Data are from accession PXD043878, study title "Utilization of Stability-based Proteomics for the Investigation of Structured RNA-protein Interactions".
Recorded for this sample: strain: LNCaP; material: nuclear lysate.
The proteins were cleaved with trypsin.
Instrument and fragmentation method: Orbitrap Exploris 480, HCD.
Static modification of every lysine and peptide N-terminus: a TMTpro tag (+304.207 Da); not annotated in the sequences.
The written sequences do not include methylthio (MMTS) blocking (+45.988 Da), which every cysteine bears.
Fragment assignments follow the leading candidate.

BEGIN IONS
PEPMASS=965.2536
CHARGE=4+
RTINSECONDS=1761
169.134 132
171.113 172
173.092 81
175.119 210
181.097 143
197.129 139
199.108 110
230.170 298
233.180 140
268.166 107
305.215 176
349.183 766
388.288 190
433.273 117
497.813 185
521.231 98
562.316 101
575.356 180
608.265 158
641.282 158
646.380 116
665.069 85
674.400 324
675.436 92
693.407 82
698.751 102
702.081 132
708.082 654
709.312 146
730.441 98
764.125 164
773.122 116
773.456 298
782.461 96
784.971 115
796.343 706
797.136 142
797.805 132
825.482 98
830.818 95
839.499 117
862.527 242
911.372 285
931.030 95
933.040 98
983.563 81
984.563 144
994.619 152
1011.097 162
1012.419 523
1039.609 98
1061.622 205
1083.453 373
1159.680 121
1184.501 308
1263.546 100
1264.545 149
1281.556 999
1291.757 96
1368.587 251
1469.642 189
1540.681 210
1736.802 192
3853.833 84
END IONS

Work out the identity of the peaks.
175.119 y_1 +R, 349.183 y_3 +SS, 521.231 y_5 +GD, 608.265 y_6 +S, 709.312 y_7 +T, 796.343 y_8 +S, 911.372 y_9 +D, 1012.419 y_10 +T, 1083.453 y_11 +A, 1184.501 y_12 +T, 1281.556 y_13 +P, 641.282 y_13++, 1368.587 y_14 +S, 1469.642 y_15 +T, 1540.681 y_16 +A, 1736.802 y_18 +PV, 433.273 b_1 +Q, 562.316 b_2 +E, 994.619 b_3 +K, 497.813 b_3++, 1291.757 b_6 +PAE, 646.380 b_6++, 862.527 b_7++ +K, 575.356 b_7+++, 1011.097 b_10++ +PAE, 674.400 b_10+++, 1061.622 b_11++ +T, 708.082 b_11+++, 1159.680 b_13++ +PV, 773.456 b_13+++, 797.136 b_14+++ +A, 830.818 b_15+++ +T, 1263.546 y_13-H2O, 169.134 internal-PV-CO, 171.113 internal-VA, 173.092 internal-AT, 181.097 internal-TP-H2O, 197.129 internal-PV, 199.108 internal-TP, 268.166 internal-PVA, 730.441 internal-EKPA, 305.215 cleaved tag, 1264.545 y_13-H2O 13C

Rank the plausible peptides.
- QEKPAEKPAETPVATSPTATDSTSGDSSR: 99%

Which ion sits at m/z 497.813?
m/z 497.813 is identified as b_3++, representing the first 3 residues (QEK), charge 2+.

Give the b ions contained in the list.
b1, b2, b3, b6, b7, b10, b11, b13, b14 and b15.

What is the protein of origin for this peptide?
UV excision repair protein RAD23 homolog B (RAD23B, P54727), residues 145 to 173.

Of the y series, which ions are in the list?
y1, y3, y5, y6, y7, y8, y9, y10, y11, y12, y13, y14, y15, y16 and y18.